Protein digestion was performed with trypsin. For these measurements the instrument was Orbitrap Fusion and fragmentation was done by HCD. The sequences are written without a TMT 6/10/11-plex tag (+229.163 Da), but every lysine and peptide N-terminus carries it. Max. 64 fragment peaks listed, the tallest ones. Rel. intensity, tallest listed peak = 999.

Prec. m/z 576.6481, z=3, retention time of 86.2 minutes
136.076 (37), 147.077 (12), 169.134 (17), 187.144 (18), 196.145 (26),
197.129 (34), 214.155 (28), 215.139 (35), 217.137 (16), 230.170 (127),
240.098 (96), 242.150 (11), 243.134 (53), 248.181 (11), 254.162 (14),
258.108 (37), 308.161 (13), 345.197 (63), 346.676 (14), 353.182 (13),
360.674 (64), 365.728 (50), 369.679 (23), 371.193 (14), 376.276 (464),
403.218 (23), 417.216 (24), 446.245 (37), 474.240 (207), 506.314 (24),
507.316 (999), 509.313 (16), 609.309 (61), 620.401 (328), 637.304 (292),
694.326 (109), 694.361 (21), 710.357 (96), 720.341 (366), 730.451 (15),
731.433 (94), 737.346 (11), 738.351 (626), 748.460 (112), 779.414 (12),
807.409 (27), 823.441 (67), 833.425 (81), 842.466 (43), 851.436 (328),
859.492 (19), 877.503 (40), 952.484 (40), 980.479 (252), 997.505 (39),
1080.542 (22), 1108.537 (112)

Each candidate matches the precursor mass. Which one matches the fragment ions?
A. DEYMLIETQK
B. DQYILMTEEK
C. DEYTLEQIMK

C. Matches among the b and y ions: 4 for A, 2 for B and 13 for C.

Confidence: 99%
Fragment assignments: imm(Y) = 136.076, internal TL-CO = 187.144, internal TL-H2O = 197.129, internal QI-CO = 214.155, internal TL = 215.139, whole tag = 230.170, internal EQ-H2O = 240.098, internal QI = 242.150, internal LE = 243.134, y2 2+ = 254.162, internal EQ = 258.108, b1 = 345.197, internal LEQ-H2O = 353.182, internal LEQ = 371.193, y1 = 376.276, a2 = 446.245, b2 = 474.240, y2 = 507.316, a3 = 609.309, y3 = 620.401, b3 = 637.304, a4 = 710.357, b4-H2O = 720.341, y4-H2O = 730.451, y4-NH3 = 731.433, b4 = 738.351, y4 = 748.460, a5 = 823.441, b5-H2O = 833.425, b5 = 851.436, y5-H2O = 859.492, y5 = 877.503, a6 = 952.484, b6 = 980.479, a7 = 1080.542, b7 = 1108.537